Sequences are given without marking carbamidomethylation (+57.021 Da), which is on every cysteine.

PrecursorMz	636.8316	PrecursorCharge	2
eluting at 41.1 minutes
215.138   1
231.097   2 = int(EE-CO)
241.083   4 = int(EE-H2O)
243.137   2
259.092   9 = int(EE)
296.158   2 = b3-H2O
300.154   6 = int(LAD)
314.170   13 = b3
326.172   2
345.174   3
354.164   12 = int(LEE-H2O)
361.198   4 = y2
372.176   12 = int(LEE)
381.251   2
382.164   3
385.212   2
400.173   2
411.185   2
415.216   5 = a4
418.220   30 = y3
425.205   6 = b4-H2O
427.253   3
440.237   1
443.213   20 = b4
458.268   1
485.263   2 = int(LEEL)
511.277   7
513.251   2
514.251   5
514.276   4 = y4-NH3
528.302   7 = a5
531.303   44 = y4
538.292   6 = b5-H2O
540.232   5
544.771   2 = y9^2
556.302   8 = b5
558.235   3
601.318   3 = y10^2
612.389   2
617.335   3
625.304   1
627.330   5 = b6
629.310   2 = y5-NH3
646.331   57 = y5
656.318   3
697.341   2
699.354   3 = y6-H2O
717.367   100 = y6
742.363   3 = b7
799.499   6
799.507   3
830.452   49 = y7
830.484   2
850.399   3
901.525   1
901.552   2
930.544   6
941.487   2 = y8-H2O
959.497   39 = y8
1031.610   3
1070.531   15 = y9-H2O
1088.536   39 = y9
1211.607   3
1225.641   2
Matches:
1. ALEELADLGWR: 99%
Molecular formula: C57H89N15O18
Monoisotopic mass: 1271.6510 Da
Precursor mass error: -1.8 ppm
Explained intensity: 86%
Taxon: Caulobacter vibrioides
Precursor neutral mass: 1271.649 Da
Order not shown by the fragments: W10-R11

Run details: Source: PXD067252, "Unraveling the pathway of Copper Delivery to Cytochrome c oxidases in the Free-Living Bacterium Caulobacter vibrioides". The analysed material came from Caulobacter vibrioides NA1000. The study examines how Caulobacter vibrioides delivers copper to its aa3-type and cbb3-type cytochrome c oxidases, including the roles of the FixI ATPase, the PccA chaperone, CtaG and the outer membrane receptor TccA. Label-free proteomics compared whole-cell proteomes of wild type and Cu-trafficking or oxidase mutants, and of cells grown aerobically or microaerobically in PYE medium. Conditions of this sample: strain: NA1000; material: whole cells. Protease used: trypsin. Analysis was carried out on timsTOF Pro.